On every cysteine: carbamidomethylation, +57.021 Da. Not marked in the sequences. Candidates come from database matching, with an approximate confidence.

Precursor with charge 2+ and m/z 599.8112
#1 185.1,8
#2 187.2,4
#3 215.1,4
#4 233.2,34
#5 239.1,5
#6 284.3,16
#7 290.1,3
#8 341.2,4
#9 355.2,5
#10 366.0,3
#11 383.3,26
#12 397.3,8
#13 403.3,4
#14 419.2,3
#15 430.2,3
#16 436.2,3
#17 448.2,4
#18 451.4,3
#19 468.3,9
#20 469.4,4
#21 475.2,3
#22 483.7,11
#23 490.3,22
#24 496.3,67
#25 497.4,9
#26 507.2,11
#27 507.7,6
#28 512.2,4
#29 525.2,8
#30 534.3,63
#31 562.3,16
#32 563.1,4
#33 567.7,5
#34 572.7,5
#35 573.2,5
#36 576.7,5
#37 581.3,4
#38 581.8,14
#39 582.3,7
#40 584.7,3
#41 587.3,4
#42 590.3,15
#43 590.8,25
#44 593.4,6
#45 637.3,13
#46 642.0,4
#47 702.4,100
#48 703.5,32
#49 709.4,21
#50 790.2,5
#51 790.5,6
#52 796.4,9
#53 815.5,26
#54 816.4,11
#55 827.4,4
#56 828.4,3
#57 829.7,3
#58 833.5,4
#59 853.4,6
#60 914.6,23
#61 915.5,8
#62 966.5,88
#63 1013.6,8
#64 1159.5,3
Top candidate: HNNPVFSGITL (near certain, 99%)
Monoisotopic mass: 1197.6142 Da; Error: -5.3 ppm; Share of listed intensity explained: 43%; Bonds covered: 6 of 10; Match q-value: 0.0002; Protein: Actin-related protein 3 (AB1Y20_006633, A0AB34IYB2); Protein's organism: Prymnesium parvum
Matched peaks: y2-H2O+ 215.1; y2+ 233.2; b3+ 366.0; y4+ 403.3; b9++ 483.7; y5+ 490.3; b10++ or a5+ 534.3; b5+ 562.3; b5+ isotope 563.1; p-H2O++ 590.8; y6+ 637.3; b6+ 709.4; b7+ 796.4; y8-H2O+ 815.5; y8-H2O+ isotope 816.4; y8+ 833.5; b8+ 853.4; b9+ 966.5

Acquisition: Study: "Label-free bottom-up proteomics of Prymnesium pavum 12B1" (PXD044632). Taxon: Prymnesium parvum. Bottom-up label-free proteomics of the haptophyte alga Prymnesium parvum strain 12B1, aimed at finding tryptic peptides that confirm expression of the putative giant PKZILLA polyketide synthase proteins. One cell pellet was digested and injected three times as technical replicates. Experimental condition: strain: 12B1; material: lyophilized cell pellet; extract: tryptic peptides (urea/SDS lysate). Peptides were produced with trypsin as the protease. The spectra come from Orbitrap Fusion, and fragmentation was by CID. The fragment scans are low resolution (about ±0.5 m/z).